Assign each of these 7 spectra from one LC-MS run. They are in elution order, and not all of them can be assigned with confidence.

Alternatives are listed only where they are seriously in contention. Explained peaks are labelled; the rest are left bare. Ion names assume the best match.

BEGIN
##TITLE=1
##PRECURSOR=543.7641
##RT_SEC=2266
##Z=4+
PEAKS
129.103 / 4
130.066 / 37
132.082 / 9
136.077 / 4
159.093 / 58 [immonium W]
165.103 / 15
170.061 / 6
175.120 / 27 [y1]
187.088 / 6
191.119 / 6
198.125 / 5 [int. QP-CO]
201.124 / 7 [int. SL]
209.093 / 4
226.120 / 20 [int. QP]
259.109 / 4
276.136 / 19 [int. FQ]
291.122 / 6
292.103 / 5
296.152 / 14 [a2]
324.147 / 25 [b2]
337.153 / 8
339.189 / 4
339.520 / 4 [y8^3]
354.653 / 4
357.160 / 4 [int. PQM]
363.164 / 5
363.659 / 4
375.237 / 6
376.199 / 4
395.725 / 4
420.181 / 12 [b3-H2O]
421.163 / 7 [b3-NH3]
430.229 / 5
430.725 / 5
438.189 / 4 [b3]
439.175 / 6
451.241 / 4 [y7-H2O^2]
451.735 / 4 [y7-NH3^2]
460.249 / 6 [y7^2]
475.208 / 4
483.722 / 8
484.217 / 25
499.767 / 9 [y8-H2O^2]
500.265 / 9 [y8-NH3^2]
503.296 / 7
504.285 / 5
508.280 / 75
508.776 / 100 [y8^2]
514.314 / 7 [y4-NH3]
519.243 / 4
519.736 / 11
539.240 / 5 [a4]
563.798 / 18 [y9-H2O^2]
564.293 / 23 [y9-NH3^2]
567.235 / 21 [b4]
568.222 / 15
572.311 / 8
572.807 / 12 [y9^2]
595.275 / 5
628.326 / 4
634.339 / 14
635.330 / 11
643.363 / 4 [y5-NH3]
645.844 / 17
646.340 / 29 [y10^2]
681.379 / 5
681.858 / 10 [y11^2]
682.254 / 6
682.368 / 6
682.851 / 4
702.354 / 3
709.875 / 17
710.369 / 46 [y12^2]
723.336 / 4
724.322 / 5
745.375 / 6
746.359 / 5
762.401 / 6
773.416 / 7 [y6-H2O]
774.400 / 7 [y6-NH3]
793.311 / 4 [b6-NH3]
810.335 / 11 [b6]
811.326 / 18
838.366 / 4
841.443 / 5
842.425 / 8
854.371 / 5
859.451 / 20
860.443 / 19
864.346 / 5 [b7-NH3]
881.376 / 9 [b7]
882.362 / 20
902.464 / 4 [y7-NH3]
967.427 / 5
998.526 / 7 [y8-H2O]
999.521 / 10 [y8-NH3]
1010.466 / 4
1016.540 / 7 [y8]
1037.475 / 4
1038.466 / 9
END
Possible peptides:
  HWNEWGAFQPQMQ(+0.98)SLRR, 0.55
  HWNEWGAFQPQ(+0.98)MQSLRR, 0.40
The fragments leave the site open.
Protein match: Beta-crystallin B1 (CRYBB1, P53674)
Neutral mass: 2171.027 Da

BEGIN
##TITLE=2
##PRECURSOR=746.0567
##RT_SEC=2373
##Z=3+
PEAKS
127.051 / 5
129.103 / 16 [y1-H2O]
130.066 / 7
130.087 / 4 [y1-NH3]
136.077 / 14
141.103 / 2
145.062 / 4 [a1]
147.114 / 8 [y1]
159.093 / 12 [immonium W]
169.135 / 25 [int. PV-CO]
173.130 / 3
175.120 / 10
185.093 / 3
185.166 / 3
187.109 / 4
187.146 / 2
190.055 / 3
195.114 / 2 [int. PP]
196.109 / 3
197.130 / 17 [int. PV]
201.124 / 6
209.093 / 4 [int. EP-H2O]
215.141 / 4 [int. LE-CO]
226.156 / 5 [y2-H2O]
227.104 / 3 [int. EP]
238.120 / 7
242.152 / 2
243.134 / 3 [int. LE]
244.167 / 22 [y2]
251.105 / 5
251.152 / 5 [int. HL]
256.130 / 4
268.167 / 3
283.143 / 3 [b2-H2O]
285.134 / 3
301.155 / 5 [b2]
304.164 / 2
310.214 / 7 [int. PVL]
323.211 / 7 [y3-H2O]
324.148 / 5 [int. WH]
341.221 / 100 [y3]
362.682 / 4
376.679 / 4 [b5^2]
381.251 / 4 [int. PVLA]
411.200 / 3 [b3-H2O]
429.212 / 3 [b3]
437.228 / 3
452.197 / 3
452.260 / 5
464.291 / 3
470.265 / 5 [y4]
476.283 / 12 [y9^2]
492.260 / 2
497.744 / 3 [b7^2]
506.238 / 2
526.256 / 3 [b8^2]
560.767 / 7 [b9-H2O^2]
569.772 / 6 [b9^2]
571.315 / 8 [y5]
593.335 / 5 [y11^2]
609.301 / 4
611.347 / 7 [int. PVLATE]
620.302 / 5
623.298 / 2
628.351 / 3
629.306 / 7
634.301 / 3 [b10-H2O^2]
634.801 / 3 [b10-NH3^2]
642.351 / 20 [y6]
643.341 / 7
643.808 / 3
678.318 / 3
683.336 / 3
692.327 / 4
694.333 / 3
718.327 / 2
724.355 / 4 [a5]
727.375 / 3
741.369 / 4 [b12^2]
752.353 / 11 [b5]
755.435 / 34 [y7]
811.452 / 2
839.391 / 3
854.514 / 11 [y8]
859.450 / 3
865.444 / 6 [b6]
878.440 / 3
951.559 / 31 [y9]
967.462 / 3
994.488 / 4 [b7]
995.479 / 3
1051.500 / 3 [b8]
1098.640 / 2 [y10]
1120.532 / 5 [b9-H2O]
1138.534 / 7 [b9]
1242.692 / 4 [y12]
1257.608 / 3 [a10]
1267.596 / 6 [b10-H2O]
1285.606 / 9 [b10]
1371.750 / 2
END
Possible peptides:
  (+57.02)-DKQWHLEGSFPVLATEPPK, 0.60
  DK(+57.02)QWHLEGSFPVLATEPPK, 0.05
  D(+57.02)KQWHLEGSFPVLATEPPK, 0.05
  something unlisted, 0.30
The fragments leave the site open.
Neutral mass: 2235.148 Da

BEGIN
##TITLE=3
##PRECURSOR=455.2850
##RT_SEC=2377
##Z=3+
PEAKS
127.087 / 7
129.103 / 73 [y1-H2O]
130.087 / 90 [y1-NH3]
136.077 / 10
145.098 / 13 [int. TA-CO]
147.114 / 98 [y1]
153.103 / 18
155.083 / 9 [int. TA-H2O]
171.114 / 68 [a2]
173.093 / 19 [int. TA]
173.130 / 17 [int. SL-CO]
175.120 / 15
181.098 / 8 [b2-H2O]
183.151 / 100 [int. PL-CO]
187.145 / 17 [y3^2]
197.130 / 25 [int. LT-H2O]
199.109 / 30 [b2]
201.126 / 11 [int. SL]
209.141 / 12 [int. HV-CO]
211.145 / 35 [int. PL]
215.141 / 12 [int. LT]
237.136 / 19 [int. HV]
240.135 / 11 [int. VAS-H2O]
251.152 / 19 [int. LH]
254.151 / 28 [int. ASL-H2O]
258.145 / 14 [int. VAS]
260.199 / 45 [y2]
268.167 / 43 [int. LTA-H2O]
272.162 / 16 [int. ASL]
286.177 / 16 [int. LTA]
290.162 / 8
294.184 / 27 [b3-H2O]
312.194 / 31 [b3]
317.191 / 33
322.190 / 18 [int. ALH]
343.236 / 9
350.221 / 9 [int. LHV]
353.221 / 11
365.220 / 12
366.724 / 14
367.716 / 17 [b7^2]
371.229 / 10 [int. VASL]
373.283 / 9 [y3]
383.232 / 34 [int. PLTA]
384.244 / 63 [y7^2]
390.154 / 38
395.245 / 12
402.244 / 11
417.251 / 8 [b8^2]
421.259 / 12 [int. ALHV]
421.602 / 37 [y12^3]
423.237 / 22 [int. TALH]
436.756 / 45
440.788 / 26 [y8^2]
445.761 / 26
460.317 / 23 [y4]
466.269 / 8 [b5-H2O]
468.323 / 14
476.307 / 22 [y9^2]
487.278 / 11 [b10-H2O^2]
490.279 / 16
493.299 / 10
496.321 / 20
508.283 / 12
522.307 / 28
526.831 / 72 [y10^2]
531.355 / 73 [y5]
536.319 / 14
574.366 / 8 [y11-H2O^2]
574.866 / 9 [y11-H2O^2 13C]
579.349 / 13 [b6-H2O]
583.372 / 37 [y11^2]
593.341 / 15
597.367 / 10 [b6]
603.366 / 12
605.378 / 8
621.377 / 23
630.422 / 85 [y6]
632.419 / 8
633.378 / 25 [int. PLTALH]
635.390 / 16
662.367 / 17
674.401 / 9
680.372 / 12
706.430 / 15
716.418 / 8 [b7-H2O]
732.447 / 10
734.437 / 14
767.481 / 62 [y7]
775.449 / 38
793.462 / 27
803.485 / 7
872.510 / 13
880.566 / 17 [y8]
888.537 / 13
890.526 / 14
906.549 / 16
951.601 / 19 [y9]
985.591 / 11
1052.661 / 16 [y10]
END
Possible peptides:
  TPLTALHVASLIK, 0.99
Modifications: none
Intensity explained: 71%
Protein match: Aldehyde dehydrogenase 1A1 (ALDH1A1, P00352)
Neutral mass: 1362.833 Da

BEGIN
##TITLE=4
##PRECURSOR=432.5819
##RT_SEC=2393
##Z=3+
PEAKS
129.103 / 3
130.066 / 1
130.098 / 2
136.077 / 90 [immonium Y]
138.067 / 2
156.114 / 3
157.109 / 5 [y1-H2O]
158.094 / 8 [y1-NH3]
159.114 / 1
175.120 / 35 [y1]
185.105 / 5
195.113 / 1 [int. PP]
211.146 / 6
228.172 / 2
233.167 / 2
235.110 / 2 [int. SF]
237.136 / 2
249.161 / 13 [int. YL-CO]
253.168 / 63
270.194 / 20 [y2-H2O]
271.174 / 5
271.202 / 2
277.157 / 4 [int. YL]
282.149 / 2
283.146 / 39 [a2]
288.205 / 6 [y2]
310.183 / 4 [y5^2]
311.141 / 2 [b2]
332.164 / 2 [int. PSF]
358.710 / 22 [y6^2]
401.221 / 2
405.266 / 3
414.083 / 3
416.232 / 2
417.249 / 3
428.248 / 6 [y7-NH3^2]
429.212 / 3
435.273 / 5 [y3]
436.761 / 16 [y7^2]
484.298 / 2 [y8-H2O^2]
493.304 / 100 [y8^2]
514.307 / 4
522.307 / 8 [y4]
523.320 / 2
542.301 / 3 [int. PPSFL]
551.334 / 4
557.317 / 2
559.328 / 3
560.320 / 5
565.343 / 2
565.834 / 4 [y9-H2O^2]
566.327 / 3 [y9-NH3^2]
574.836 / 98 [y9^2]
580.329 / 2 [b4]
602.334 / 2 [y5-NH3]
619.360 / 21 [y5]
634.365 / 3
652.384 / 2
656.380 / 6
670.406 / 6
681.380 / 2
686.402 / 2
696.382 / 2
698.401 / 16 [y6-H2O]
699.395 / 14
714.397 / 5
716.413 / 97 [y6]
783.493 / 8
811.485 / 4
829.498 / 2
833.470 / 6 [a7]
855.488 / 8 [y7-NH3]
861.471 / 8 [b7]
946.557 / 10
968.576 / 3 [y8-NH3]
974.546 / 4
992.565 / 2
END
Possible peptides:
  FYLRPPSFLR, 0.99
Modifications: none
Intensity explained: 76%
Protein match: Alpha-crystallin B chain (CRYAB, P02511)
Neutral mass: 1294.724 Da

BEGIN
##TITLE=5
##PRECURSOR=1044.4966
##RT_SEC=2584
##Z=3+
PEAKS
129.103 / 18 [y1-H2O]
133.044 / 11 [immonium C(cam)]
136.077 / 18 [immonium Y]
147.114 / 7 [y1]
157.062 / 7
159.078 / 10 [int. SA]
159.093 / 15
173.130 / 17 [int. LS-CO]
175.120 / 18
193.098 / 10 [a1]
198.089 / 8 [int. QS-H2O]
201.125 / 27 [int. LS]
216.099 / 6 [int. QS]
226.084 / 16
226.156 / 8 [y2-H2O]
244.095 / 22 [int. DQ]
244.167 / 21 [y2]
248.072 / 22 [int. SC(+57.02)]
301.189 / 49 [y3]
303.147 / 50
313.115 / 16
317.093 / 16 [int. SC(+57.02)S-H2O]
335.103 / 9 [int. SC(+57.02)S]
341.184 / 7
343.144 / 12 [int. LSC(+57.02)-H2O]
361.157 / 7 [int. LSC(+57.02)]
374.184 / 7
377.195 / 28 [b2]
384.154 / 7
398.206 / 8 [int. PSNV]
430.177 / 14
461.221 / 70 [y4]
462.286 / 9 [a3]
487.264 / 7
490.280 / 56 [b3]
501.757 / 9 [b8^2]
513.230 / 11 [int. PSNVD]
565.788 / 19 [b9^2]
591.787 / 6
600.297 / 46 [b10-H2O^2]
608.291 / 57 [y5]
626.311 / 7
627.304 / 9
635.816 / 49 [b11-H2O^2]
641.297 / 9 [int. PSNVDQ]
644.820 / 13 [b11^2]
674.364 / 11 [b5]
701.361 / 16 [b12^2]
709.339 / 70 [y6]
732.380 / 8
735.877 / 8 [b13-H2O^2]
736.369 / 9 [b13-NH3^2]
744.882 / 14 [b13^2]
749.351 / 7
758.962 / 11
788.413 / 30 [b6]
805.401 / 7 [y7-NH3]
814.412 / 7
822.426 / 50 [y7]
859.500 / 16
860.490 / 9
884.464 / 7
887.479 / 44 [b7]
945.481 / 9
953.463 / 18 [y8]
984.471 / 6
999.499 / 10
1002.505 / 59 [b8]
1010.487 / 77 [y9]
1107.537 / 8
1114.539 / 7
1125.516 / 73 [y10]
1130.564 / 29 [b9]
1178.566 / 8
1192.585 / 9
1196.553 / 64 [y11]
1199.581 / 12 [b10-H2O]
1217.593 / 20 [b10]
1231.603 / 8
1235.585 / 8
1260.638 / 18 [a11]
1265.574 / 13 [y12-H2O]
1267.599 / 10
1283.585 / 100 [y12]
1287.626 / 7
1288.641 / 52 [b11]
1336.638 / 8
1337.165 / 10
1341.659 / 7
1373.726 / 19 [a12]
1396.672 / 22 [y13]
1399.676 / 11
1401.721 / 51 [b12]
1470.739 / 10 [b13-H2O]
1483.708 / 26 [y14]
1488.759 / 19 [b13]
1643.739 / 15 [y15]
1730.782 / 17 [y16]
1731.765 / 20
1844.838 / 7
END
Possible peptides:
  (+57.02)-YRLPSNVDQSALSC(+57.02)SLSADGMLTFC(+57.02)GPK, 0.60
  something unlisted, 0.40
Neutral mass: 3130.468 Da

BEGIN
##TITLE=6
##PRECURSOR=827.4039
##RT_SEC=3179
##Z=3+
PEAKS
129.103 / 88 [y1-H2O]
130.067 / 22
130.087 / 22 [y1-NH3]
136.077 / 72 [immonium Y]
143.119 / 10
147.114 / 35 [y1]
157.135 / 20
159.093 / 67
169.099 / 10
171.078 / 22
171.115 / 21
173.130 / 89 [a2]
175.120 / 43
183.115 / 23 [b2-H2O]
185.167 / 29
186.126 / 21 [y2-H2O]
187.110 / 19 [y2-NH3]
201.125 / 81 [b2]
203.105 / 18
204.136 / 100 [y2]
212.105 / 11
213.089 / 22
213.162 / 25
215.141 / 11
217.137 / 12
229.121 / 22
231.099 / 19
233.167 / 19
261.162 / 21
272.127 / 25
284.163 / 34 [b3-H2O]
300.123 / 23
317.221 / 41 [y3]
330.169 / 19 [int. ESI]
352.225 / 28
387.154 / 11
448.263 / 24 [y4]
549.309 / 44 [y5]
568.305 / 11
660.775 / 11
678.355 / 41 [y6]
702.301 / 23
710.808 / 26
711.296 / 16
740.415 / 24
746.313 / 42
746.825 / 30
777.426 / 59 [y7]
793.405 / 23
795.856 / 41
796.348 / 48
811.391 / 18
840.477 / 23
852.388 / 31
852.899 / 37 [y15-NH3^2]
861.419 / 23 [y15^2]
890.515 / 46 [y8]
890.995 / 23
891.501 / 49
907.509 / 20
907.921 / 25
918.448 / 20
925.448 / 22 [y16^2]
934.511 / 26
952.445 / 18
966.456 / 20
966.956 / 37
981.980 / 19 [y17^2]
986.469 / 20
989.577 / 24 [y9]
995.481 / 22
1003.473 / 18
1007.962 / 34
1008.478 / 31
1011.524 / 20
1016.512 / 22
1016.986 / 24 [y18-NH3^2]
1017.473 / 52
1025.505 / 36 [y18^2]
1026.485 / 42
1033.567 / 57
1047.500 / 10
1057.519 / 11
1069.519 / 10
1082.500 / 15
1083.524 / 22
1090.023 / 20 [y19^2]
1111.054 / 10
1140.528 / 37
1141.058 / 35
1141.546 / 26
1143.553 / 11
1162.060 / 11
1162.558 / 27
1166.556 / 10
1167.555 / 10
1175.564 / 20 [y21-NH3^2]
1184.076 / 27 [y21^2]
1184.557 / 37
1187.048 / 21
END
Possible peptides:
  ISTESIQTYEETAVIVETMIGK plus a potassium ion in place of a proton (+37.956 Da), site not determined, 0.90
Protein match: Filensin (BFSP1, Q12934)
Neutral mass: 2479.190 Da

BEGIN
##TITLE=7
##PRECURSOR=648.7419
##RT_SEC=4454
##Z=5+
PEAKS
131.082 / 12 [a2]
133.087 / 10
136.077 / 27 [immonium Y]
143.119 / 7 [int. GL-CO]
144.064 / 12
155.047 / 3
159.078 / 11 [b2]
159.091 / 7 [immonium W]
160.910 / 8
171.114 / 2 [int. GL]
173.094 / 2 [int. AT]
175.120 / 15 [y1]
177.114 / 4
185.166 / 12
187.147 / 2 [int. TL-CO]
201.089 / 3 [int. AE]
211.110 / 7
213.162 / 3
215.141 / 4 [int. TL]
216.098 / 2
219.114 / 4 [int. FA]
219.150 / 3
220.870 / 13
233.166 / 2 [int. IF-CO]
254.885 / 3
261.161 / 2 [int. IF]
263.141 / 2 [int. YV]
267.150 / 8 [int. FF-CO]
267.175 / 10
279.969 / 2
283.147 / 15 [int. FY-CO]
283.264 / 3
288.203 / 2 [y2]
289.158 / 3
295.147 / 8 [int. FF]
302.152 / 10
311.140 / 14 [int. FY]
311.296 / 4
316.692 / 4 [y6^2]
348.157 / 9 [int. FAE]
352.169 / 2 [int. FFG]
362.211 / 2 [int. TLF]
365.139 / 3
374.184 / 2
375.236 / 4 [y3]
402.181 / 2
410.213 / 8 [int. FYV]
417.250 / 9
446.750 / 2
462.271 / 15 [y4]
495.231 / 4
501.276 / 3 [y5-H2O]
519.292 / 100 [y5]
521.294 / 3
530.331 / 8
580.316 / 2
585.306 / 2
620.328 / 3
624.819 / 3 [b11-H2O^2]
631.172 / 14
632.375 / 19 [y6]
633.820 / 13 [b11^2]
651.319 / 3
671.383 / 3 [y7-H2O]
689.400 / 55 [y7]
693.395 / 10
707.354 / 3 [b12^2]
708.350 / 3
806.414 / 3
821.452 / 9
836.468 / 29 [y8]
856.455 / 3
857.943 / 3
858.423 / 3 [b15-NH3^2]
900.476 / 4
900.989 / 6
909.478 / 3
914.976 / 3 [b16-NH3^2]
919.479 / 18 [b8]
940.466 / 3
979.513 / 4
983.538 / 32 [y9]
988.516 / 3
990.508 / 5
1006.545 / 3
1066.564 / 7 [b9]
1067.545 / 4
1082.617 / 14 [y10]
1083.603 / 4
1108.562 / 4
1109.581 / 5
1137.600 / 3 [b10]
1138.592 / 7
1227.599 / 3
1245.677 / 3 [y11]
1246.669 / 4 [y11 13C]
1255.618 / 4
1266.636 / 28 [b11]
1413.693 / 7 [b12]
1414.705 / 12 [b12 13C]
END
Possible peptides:
  SASFWRAIFAEFFATLFYVFFGLGSSLR with an M+2 precursor, 0.99
Modifications: none
Intensity explained: 68%
Protein match: Lens fiber major intrinsic protein (MIP, P30301)
Neutral mass: 3238.673 Da (M+2 peak)

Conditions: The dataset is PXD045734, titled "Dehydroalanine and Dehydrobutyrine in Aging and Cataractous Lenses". The biological material was derived from Homo sapiens. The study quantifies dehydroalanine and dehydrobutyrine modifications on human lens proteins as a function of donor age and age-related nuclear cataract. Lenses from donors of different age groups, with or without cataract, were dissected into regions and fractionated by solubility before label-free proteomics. Conditions of this sample: material: lens fiber cells; extract: urea-insoluble fraction. The proteins were cleaved with trypsin. MS instrument: Q Exactive | fragmentation: HCD.